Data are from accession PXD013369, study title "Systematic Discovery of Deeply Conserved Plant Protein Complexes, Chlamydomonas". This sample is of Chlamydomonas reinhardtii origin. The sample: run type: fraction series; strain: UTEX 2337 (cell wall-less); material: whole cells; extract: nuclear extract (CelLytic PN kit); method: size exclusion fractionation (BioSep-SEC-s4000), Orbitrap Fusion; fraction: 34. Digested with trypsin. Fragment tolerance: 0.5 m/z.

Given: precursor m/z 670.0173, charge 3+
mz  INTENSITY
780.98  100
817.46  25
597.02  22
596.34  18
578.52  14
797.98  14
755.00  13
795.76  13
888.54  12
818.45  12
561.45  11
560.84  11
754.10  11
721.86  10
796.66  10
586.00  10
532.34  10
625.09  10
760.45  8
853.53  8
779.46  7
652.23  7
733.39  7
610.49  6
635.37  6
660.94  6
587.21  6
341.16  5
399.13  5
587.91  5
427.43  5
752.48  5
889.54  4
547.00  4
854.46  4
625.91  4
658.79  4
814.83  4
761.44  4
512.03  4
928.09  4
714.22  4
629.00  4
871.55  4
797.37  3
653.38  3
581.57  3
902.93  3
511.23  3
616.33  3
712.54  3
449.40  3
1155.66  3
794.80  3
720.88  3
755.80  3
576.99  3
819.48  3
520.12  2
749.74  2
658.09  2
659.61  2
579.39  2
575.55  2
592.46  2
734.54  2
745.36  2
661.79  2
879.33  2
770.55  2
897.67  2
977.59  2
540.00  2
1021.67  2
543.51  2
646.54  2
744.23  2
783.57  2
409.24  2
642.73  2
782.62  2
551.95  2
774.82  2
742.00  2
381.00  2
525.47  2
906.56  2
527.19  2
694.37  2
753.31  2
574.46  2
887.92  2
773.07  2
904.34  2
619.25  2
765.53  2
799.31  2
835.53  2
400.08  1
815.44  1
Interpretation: HTPGFIVTPAVAGPNDTVSK
Match probability: 0.90
Modified residues: none
Formula: C90H142N24O28
Share of listed intensity explained: 30%
Cleavages seen: 5 of 19
From protein: Inosine-5'-monophosphate dehydrogenase (CHLRE_14g614300v5, A8JAP7)
Position in protein: 105-124
Neutral mass: 2007.030 Da
Order taken from the database: H1-V7, P9-V11, P14-K20
Peak labels: y5-NH3 532.34, b11++ 560.84, y12++ 578.52, b12++ 596.34, b13++ 625.09, y13++ 629.00, b6-H2O 635.37, b15-H2O++ or b15-NH3++ 721.86, b7 752.48, b7 isotope 753.31, y7 760.45, y7 isotope 761.44, y8 817.46, y8 isotope 818.45, b8 853.53, b8 isotope 854.46, y9 888.54, y9 isotope 889.54, y12 1155.66